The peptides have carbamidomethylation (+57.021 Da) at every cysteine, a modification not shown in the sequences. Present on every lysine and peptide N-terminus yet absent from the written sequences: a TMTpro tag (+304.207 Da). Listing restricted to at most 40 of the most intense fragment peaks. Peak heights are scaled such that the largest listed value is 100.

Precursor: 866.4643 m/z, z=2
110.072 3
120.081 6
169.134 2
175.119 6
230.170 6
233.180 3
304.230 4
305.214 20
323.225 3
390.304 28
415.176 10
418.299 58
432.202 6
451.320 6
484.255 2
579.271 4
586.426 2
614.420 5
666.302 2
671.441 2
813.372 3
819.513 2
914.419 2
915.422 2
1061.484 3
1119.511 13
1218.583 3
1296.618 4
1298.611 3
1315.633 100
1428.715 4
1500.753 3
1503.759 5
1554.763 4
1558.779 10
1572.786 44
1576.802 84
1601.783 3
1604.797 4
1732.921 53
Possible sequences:
* LPVGFTFSFPCR | firm, 99%
Theoretical neutral mass: 1730.9139 Da | Error: +0.1 ppm | Matched intensity: 30% | Backbone bonds with an ion: 9 of 11 | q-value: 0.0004 | Species: Python bivittatus
Peak annotations: F immonium (120.081), y1 (175.119), intact tag (305.214), a1 (390.304), y3-NH3 (415.176), b1 (418.299), y3 (432.202), y4 (579.271), a3 (586.426), b3 (614.420), y5 (666.302), b4 (671.441), y6 (813.372), y7 (914.419), y8 (1061.484), y11-H2O (1296.618)

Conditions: The analysed material came from Python bivittatus. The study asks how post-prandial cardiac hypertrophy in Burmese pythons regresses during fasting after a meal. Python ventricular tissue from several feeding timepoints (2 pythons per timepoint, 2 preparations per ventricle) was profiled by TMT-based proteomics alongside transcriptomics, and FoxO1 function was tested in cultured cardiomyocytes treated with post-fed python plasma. The proteins were cleaved with trypsin. Mass spectrometer used: Q Exactive HF-X. The software merged each recognised isotope cluster into one peak at charge 1.